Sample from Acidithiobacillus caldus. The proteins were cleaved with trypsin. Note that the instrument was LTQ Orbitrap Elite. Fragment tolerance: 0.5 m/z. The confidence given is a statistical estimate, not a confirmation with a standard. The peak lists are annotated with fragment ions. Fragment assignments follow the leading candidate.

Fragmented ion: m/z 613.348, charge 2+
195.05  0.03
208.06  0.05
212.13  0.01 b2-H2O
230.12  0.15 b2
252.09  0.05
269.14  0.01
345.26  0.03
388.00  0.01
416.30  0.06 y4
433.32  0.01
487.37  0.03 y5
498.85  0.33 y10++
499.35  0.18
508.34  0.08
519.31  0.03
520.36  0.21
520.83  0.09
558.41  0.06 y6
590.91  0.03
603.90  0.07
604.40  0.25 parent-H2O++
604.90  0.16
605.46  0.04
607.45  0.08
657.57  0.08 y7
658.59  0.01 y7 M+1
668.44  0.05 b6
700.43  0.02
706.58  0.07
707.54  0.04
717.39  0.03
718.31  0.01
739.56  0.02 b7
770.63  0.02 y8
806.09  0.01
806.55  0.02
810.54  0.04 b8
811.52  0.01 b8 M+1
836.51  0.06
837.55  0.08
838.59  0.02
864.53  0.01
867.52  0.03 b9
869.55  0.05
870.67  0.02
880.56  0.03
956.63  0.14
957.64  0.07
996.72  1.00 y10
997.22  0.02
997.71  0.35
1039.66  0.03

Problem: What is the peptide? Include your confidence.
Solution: TQPELVAAGLAR
Certainty: secure, 99%

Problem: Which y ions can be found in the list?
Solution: y4, y5, y6, y7, y8 and y10.

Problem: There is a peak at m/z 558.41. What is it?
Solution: For m/z 558.41, the assignment is y6: the last 6 residues (AAGLAR), charge 1+.

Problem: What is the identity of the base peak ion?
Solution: The peak at m/z 996.72 is the ion y10, which here means the last 10 residues (PELVAAGLAR), charge 1+.